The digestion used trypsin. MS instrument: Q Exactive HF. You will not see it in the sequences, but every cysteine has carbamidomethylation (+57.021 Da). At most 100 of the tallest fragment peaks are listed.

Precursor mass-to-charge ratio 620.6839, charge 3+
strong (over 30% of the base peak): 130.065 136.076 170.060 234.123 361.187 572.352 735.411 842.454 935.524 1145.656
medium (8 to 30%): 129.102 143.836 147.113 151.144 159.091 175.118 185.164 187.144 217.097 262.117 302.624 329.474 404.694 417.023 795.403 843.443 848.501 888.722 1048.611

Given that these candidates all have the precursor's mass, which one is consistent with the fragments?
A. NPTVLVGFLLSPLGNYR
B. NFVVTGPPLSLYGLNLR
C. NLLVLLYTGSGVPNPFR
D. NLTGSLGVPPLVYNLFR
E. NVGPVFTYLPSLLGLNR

B

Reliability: 0.99
Annotated peaks:
immonium Y: 136.076
y1: 175.118
a2: 234.123
b2: 262.117
b3: 361.187
y5: 572.352
y6: 735.411
b8-NH3: 795.403
y7: 848.501
y8: 935.524
y9: 1048.611
y10: 1145.656